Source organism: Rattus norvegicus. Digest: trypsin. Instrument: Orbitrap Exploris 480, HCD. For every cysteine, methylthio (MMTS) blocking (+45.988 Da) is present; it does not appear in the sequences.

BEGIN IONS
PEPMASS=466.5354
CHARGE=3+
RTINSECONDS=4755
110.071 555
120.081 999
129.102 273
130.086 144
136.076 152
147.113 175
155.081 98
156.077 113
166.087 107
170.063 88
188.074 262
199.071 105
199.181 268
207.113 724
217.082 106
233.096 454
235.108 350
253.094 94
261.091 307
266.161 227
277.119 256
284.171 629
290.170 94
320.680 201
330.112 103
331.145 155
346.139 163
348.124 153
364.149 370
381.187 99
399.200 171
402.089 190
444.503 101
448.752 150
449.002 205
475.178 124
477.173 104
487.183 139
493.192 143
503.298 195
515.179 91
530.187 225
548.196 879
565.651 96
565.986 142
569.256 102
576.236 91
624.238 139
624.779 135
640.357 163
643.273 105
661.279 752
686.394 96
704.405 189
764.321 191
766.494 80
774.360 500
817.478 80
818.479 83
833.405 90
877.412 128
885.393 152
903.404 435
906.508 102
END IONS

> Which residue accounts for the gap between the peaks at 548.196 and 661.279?
The spacing comes out at 113.083. That corresponds to leucine or isoleucine (L/I), residue mass 113.084.

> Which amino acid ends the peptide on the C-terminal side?
K = lysine.

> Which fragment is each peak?
y1 147.113, y2 284.171, y3 399.200, y4 548.196, y5 661.279, y5++ 331.145, y6 774.360, y7 903.404, y9++ 569.256, b2 261.091, b3 348.124, b5 624.238, y1-H2O 129.102, y1-NH3 130.086, y2-H2O 266.161, y3-H2O 381.187, y4-H2O 530.187, y5-H2O 643.273, y7-H2O 885.393, y10-H2O++ 624.779, b3-H2O 330.112, b4-H2O 477.173, a2 233.096, int. ES-H2O 199.071, int. SF-CO 207.113, int. ES 217.082, int. SF 235.108, int. DH 253.094, int. FE 277.119, int. ESF-H2O 346.139, int. ESF 364.149, int. CDH 402.089, int. ESFE 493.192, imm H 110.071, imm F 120.081

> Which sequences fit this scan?
MESFELLCDHK (99%)

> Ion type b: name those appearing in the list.
b2, b3 and b5.

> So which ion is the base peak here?
Ion imm F is the peak at m/z 120.081: the immonium ion of phenylalanine.